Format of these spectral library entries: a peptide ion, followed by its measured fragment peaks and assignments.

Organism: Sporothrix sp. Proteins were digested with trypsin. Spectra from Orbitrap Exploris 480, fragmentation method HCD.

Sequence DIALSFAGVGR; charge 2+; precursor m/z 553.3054
120.081 557 F immonium
129.102 118
130.066 42
130.087 46
136.076 81
141.103 51
145.098 36
147.112 73
155.082 61
156.102 35
157.133 142 internal IA-CO
159.093 46
173.093 44
175.119 98 y1
183.113 31
183.149 282
184.074 41
185.128 83 internal IA
197.129 38
199.181 39
201.123 999 a2
207.114 40
211.144 286
215.114 40 y2-NH3
215.140 44
223.108 37
229.099 44
229.119 586 b2
229.154 101
230.077 253
232.141 61 y2
244.130 126
272.162 33 a3
280.167 30
284.127 35
298.141 58
299.135 101
300.156 413 b3
317.219 33
324.229 65
326.170 49
327.130 358
333.192 69
363.168 31 internal SFAG
388.232 158 y4
394.203 141
395.194 31
412.218 164
423.187 81
431.177 45
439.255 64
440.211 90
455.215 57
459.268 194 y5
462.235 35
536.277 46
577.261 38
606.337 264 y6
690.350 64
693.368 787 y7
787.403 209
806.452 311 y8
877.490 513 y9
934.477 43
Estimated probability: 99%

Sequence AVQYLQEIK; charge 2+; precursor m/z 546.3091
120.081 444
127.087 86
129.102 502 y1-H2O
130.086 241 y1-NH3
133.061 93
136.076 983 Y immonium
143.118 999 a2
147.113 461 y1
155.082 167
159.077 788
169.133 123
171.113 262 b2
175.119 284
181.072 142
183.077 122
183.149 237
187.071 147
197.128 482
201.123 99
203.102 89
211.145 85
215.140 138
225.123 316
226.119 120
229.155 296
242.151 97
244.131 99
244.166 435
245.149 391
246.155 167
258.108 121
260.198 177 y2
267.116 163
268.167 254
294.150 217
296.161 164
299.172 137 b3
340.150 356
341.219 96
365.184 86
371.194 99 internal LQE
381.226 144
383.191 151
397.215 90
405.214 107 internal QYL
411.186 145
452.248 186 y7-H2O^2+
457.259 89
500.278 98
517.304 125 y4
524.287 100
528.276 87
552.277 197
630.386 190 y5
644.307 86
685.362 284 b6-H2O
694.390 156
757.373 114
793.446 272 y6
795.437 460
797.421 126
798.443 118
904.481 195 y7-NH3
921.504 226 y7
Estimated probability: 99%

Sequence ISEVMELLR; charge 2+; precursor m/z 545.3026
120.081 827
129.102 306
130.065 108
130.086 130
131.081 213
136.076 533
143.118 113
147.077 107
147.113 147
158.092 122 y1-NH3
159.077 112
159.092 999
170.060 99
173.129 271 a2
175.119 608 y1
183.114 237 b2-H2O
183.149 522
185.093 105
187.088 120
193.098 280
197.128 97
201.123 451 b2
211.144 494
213.087 126
215.139 281
217.082 104
221.092 226
229.119 99
229.155 194
230.114 167
235.108 205
260.198 114
266.151 109
272.176 189
280.165 275
298.176 503
312.155 234 b3-H2O
316.163 98
345.156 106
399.240 187
401.291 118 y3
417.252 273
427.234 395
445.245 410 y7^2+
446.254 145
499.271 112
501.317 151
516.318 171
527.274 131
530.327 160 y4
550.297 125
630.360 394
649.367 118
661.371 402 y5
705.410 158
706.428 161
743.442 516
760.442 328 y6
777.467 135
796.434 108
867.473 128
889.483 362 y7
929.522 139
976.515 646 y8
Estimated probability: 99%